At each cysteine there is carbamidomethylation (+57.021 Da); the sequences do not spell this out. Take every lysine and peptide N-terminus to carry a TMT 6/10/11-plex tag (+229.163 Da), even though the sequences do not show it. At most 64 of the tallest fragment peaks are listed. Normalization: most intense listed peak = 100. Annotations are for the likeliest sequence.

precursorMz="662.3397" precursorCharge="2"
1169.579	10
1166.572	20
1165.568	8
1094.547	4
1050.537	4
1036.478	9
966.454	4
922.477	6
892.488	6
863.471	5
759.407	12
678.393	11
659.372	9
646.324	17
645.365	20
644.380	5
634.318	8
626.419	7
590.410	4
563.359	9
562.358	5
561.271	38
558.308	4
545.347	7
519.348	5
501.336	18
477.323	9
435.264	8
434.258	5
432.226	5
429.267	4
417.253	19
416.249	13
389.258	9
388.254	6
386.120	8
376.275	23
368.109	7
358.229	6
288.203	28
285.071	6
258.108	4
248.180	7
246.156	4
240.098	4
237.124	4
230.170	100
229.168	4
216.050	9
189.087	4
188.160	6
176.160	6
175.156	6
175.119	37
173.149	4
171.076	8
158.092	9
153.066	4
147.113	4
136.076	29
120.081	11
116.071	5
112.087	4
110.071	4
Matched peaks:
175.119 → y1 +R
288.203 → y2 +L
966.454 → y8
358.229 → b1 +Q
429.267 → b2 +A
558.308 → b3 +E
1036.478 → b7
158.092 → y1-NH3
112.087 → imm(R-NH3)
120.081 → imm(F)
230.170 → intact tag
Peptide candidates:
1) QAESFEDLR [95%]
Modified residues: only the fixed ones | Calculated monoisotopic mass: 1322.6669 Da | Error: -1.6 ppm | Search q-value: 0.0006 | Neutral mass: 1322.665 Da

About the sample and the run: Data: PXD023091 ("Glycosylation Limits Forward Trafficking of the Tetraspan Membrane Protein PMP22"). Sample origin: Homo sapiens. Conditions of this sample: strain: HEK293; material: cell lysate; treatment: anti-myc co-immunoprecipitation (PMP22 bait); extract: anti-myc immunoprecipitate; method: TMT 6-plex, MudPIT LC-MS/MS. Proteolysis: trypsin. Fragmentation was carried out by HCD.